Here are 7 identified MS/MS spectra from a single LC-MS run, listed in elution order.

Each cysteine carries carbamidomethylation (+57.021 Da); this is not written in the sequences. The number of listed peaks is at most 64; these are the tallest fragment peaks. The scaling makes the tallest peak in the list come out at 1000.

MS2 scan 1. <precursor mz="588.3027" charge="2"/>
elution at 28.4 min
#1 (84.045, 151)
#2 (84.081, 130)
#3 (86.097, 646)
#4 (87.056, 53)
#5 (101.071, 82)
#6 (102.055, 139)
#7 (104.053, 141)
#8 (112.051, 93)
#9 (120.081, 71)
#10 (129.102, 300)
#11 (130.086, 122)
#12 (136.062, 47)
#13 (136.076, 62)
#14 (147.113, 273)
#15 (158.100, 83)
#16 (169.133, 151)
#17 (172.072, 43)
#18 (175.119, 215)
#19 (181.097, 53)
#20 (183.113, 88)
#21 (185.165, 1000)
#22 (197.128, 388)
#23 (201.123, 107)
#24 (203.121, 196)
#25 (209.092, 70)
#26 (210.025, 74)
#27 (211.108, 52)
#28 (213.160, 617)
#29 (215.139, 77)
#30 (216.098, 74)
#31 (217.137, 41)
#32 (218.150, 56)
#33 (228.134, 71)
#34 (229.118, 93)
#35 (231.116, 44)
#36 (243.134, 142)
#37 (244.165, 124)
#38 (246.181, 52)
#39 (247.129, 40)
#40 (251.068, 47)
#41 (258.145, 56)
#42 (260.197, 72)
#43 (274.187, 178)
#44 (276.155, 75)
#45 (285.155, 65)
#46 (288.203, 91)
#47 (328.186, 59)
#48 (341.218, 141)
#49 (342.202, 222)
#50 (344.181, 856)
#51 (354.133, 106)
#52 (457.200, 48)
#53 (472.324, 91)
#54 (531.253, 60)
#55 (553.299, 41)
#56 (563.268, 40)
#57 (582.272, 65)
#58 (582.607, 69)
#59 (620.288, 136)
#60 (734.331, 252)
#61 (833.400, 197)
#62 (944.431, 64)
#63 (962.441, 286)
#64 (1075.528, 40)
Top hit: VLEVNGGTEEK selected as M+1
Match probability: 99%
Elemental formula: C49H83N13O20
Annotated peaks:
y1: 147.11
y2: 276.16
y5: 563.27
y6: 620.29
y7: 734.33
y8: 833.40
y9: 962.44
y10: 1075.53
b2: 213.16
b3: 342.20
y1-H2O: 129.10
y1-NH3: 130.09
y2-H2O: 258.15
y9-H2O: 944.43
a2: 185.17
internal NG: 172.07
internal EV-CO: 201.12
internal EV-H2O: 211.11
internal LE-CO: 215.14
internal GGT: 216.10
internal EV: 229.12
internal LE: 243.13
imm E-H2O: 84.05
imm K-NH3: 84.08
imm L/I: 86.10
imm N: 87.06
imm E: 102.06

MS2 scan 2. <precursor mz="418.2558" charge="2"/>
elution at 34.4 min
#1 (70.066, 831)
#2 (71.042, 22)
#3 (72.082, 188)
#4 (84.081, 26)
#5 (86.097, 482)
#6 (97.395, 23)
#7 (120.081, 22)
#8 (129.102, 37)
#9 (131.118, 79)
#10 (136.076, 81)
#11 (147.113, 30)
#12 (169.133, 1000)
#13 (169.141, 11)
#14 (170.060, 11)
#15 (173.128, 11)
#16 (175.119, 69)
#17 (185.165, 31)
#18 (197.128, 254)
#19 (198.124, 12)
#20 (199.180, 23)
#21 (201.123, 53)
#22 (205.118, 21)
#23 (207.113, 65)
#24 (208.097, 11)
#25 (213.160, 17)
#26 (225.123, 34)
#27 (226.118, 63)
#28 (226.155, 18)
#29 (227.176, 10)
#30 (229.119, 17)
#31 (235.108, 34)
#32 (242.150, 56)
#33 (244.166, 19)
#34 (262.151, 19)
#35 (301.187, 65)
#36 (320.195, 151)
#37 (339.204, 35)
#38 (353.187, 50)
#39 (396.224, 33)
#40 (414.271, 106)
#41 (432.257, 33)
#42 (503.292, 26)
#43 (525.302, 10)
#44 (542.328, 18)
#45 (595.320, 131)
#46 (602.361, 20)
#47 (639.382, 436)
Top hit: PVPQLGPK
Match probability: 99%
Elemental formula: C39H66N10O10; Error: +0.8 ppm
Annotated peaks:
y1: 147.11
y2: 244.17
y3: 301.19
y4: 414.27
y5: 542.33
y6: 639.38
y6 2+: 320.20
b2: 197.13
y1-H2O: 129.10
y2-H2O: 226.16
y5-NH3: 525.30
a2: 169.13
internal PQ-CO: 198.12
internal PQ: 226.12
internal QL: 242.15
internal PQL: 339.20
internal PQLG: 396.22
imm P: 70.07
imm V: 72.08
imm K-NH3: 84.08
imm L/I: 86.10

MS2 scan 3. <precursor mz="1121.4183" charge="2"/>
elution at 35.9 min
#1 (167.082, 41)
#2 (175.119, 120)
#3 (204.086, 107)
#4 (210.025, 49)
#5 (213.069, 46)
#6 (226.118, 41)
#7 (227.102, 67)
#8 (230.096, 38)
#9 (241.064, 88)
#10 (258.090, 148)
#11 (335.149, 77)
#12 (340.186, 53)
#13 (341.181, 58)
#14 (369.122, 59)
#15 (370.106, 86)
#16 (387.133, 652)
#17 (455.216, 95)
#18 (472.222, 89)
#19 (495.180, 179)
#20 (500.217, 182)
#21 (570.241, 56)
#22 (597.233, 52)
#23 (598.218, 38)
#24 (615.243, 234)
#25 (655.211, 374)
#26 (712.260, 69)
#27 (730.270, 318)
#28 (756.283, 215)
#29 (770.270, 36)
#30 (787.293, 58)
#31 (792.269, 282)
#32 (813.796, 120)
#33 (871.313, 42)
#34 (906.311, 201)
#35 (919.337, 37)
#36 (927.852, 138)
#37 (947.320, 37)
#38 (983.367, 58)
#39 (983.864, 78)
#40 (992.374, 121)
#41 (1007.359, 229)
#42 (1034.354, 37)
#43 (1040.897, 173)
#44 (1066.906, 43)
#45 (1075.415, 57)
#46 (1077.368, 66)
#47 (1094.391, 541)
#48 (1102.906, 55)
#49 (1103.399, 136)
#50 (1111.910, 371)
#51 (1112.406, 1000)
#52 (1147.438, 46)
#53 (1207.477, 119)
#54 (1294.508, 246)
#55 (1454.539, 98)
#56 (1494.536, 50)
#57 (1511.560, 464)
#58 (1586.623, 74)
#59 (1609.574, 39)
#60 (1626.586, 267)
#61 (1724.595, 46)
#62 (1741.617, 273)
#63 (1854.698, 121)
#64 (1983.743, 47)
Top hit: CPELDDGCSLSTNHCCCR selected as M+1
Match probability: 99%
Elemental formula: C83H133N29O34S5
Annotated peaks:
y1: 175.12
y2: 335.15
y3: 495.18
y4: 655.21
y5: 792.27
y6: 906.31
y7: 1007.36
y8: 1094.39
y9: 1207.48
y10: 1294.51
y11: 1454.54
y12: 1511.56
y12 2+: 756.28
y13: 1626.59
y13 2+: 813.80
y14: 1741.62
y14 2+: 871.31
y15: 1854.70
y15 2+: 927.85
y16: 1983.74
y16 2+: 992.37
y17 2+: 1040.90
b2: 258.09
b3: 387.13
b4: 500.22
b5: 615.24
b6: 730.27
b7: 787.29
b8: 947.32
b9: 1034.35
b10: 1147.44
b14: 1586.62
y8-NH3: 1077.37
y12-NH3: 1494.54
y14-NH3: 1724.60
y15-NH3 2+: 919.34
y16-H2O 2+: 983.37
y16-NH3 2+: 983.86
b3-H2O: 369.12
b5-H2O: 597.23
b6-H2O: 712.26
a2: 230.10
a4: 472.22
parent-H2O 2+: 1111.91
parent-NH3 2+: 1112.41
internal PE: 227.10
internal PEL: 340.19
internal PELD: 455.22
internal PELDD: 570.24

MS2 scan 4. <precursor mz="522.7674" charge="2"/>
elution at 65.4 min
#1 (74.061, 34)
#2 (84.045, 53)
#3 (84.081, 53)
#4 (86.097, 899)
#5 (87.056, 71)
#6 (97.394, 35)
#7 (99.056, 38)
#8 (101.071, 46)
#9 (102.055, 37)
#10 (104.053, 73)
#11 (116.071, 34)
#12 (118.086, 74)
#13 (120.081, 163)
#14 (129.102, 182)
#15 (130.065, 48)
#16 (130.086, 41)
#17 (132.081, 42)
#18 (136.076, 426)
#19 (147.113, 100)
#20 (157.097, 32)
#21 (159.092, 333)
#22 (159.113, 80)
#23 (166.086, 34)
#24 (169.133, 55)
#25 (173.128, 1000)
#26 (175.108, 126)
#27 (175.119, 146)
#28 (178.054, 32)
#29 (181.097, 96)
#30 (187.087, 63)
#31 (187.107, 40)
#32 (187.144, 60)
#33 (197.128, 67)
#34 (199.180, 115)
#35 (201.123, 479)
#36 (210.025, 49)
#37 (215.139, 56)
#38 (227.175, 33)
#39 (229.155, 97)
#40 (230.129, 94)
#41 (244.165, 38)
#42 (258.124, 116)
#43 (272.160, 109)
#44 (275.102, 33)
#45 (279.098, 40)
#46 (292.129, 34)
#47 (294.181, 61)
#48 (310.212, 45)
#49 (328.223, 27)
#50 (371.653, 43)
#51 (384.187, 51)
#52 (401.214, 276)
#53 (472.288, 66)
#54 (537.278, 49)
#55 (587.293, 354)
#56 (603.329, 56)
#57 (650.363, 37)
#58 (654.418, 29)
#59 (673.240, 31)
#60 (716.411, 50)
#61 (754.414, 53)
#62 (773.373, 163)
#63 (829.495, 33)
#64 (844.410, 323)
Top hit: SIAWWPER
Match probability: 98%
Elemental formula: C50H69N13O12; Error: +1.3 ppm
Annotated peaks:
y1: 175.12
y3: 401.21
y4: 587.29
y5: 773.37
y6: 844.41
b2: 201.12
b3: 272.16
y3-NH3: 384.19
a2: 173.13
a3: 244.17
internal AW-CO: 230.13
internal AW: 258.12
imm E-H2O: 84.05
imm L/I: 86.10
imm E: 102.06
imm W: 159.09

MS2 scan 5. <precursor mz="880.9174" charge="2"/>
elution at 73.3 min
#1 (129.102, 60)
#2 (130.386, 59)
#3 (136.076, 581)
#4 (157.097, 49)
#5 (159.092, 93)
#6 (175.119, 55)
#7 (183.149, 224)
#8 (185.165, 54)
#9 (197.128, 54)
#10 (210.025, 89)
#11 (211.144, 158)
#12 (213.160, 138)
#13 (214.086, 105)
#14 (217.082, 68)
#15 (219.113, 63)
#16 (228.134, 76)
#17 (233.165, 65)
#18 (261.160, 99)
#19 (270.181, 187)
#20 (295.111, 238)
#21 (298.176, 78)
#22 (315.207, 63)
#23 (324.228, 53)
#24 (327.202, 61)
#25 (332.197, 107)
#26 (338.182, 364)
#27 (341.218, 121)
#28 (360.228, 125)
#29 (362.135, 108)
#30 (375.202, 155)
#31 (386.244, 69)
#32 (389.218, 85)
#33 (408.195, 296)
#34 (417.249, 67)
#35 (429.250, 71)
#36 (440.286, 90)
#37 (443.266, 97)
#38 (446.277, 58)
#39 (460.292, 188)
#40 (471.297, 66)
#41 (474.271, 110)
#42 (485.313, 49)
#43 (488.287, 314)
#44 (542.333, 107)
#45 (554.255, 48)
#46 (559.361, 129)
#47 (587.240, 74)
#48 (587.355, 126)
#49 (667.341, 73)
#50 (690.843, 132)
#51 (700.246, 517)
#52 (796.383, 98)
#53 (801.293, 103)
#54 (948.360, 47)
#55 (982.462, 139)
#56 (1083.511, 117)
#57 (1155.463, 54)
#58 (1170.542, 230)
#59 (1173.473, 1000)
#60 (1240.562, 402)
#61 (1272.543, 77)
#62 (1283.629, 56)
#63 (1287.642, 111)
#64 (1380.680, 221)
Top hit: DTYPLSTWEITDYR selected as M+1
Match probability: 99%
Elemental formula: C80H114N18O27
Annotated peaks:
y1: 175.12
y2: 338.18
y4: 554.26
y5: 667.34
y6: 796.38
y7: 982.46
y8: 1083.51
y9: 1170.54
y10: 1283.63
y11: 1380.68
y11 2+: 690.84
b2: 217.08
b3-H2O: 362.14
internal PLS: 298.18
imm Y: 136.08
imm W: 159.09

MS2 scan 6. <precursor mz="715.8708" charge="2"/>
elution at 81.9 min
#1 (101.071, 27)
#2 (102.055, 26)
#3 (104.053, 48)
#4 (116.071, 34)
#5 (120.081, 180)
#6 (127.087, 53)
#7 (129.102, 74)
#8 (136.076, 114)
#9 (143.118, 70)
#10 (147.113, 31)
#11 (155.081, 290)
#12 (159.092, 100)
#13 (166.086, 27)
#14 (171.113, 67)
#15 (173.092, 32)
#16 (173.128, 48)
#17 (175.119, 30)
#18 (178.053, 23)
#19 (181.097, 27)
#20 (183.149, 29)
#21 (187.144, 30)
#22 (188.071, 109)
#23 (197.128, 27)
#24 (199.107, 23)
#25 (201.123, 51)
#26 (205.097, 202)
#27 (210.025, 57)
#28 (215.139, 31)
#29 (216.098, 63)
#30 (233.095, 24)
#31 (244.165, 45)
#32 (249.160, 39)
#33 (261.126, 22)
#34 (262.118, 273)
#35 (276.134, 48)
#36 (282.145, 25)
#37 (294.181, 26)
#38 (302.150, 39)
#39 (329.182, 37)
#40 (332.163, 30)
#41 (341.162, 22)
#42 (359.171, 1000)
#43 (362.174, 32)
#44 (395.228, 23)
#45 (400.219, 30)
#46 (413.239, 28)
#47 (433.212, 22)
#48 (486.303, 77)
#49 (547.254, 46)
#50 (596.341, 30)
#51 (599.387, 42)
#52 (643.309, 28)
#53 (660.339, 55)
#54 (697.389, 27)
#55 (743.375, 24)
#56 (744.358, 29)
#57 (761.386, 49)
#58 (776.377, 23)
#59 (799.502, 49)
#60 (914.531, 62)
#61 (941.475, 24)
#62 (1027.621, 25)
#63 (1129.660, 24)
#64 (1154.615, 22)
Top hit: TNLAM[+15.9949]ITPTIPGW
Match probability: 99%
Elemental formula: C65H103N15O19S; Error: -0.3 ppm
Annotated peaks:
y1: 205.10
y2: 262.12
y3: 359.17
b2: 216.10
b3: 329.18
b4: 400.22
b5: 547.25
b6: 660.34
b7: 761.39
y3-H2O: 341.16
b6-CH4SO: 596.34
b6-NH3: 643.31
b7-CH4SO: 697.39
b7-H2O: 743.38
b7-NH3: 744.36
b9-H2O: 941.48
internal PG-CO: 127.09
internal PG: 155.08
internal TP-CO: 171.11
internal TP-H2O: 181.10
internal IT-CO: 187.14
internal IT-H2O: 197.13
internal TP: 199.11
internal IT: 215.14
internal M[+15.9949]I: 261.13
internal LAM[+15.9949]: 332.16
internal M[+15.9949]IT: 362.17
internal ITPT: 413.24
internal AM[+15.9949]IT: 433.21
imm M: 104.05
imm W: 159.09

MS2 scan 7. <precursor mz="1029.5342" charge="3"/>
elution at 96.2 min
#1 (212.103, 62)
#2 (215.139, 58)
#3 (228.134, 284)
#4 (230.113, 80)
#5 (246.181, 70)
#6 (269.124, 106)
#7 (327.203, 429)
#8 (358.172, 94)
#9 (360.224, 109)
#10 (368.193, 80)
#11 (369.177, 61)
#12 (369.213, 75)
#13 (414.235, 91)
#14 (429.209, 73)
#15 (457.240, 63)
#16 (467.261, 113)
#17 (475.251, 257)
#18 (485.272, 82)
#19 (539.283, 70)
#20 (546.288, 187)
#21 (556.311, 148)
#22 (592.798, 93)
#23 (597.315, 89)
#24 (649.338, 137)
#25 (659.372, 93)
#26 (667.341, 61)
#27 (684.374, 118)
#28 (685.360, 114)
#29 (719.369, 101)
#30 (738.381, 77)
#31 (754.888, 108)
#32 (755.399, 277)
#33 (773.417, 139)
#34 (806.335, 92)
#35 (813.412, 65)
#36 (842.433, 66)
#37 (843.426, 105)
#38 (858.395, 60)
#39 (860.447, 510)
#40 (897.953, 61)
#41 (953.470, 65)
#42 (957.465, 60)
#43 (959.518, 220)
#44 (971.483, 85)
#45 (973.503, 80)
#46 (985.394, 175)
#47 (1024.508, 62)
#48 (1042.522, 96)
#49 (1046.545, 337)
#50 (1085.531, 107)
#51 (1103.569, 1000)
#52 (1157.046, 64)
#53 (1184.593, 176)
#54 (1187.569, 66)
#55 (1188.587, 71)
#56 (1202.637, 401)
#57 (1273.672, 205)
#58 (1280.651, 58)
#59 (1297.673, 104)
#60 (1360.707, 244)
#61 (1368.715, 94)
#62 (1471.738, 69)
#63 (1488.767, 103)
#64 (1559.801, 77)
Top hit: NLVSAAQASQDVLASAAQSAVGSVSNLADNVK selected as M+1
Match probability: 99%
Elemental formula: C128H217N39O49
Annotated peaks:
y2: 246.18
y3: 360.22
y4: 475.25
y5: 546.29
y6: 659.37
y7: 773.42
y8: 860.45
y9: 959.52
y10: 1046.55
y11: 1103.57
y12: 1202.64
y13: 1273.67
y14: 1360.71
y15: 1488.77
y16: 1559.80
b2: 228.13
b3: 327.20
b4: 414.24
b5: 485.27
b6: 556.31
b7: 684.37
b8: 755.40
b9: 842.43
b11: 1085.53
b12: 1184.59
b13: 1297.67
b14: 1368.72
y4-H2O: 457.24
y8-NH3: 843.43
y15-NH3: 1471.74
b5-H2O: 467.26
b6-NH3: 539.28
b7-NH3: 667.34
b8-NH3: 738.38
b10-NH3: 953.47
b13-NH3: 1280.65
internal SAA-H2O: 212.10
internal SAA: 230.11
internal SAAQ: 358.17

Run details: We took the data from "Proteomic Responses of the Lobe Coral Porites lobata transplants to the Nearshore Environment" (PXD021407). Sample: Porites lobata. The proteins underwent trypsin digestion. Instrument: Q Exactive, HCD.